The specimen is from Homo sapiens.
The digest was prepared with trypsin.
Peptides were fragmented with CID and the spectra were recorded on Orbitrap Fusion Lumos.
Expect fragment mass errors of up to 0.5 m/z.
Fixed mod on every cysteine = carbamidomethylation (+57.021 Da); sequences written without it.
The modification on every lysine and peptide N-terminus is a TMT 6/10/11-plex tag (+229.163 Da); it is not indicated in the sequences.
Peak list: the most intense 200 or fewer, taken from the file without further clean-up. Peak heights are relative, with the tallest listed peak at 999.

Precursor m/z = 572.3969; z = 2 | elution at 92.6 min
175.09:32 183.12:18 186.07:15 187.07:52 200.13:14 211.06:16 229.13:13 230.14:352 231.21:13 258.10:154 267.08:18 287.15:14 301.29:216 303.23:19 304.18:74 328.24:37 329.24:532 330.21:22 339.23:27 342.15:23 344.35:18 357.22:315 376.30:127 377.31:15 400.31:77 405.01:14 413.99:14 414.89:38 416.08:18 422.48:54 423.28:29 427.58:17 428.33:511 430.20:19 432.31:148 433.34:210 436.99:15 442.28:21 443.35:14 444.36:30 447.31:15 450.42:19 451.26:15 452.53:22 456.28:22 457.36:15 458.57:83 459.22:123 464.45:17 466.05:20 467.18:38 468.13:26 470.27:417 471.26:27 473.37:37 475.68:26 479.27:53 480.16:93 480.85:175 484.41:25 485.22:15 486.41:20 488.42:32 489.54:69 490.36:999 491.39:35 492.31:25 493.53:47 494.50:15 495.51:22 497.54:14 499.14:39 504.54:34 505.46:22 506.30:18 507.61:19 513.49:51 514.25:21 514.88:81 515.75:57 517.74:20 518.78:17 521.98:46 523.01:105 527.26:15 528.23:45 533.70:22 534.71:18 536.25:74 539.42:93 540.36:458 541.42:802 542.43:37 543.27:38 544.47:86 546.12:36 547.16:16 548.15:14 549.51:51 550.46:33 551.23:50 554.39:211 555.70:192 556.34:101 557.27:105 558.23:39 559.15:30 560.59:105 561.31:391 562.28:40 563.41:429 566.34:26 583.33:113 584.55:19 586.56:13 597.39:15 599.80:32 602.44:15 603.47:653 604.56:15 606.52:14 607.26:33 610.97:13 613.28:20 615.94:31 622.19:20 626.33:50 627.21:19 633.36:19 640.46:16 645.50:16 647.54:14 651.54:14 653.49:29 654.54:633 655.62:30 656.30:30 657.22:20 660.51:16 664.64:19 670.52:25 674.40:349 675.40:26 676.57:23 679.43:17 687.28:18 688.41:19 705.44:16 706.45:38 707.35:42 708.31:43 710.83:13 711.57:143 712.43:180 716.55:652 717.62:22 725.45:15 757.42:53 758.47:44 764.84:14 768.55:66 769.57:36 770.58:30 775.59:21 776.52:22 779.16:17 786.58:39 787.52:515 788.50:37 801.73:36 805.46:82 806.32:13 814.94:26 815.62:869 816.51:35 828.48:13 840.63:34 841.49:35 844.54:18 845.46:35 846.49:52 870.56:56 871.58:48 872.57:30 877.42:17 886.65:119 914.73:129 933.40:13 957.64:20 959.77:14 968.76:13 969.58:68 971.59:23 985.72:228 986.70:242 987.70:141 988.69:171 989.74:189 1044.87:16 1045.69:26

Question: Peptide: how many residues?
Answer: Number of residues: 7.

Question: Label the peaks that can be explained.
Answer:
  376.30 y1 +K
  433.34 y2 +G
  490.36 y3 +G
  603.47 y4 +I
  716.55 y5 +L
  815.62 y6 +V
  329.24 b1 +V
  428.33 b2 +V
  541.42 b3 +L
  654.54 b4 +I
  711.57 b5 +G
  768.55 b6 +G
  473.37 y3-NH3
  301.29 a1
  400.31 a2
  513.49 a3
  563.41 p-H2O²⁺
  377.31 y1+i
  491.39 y3+i
  542.43 b3+i
  604.56 y4+i
  655.62 b4+i
  717.62 y5+i
  769.57 b6+i
  816.51 y6+i

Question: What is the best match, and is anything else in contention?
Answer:
#1 VVLIGGK	very high, 99%

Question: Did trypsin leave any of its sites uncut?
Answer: No missed sites.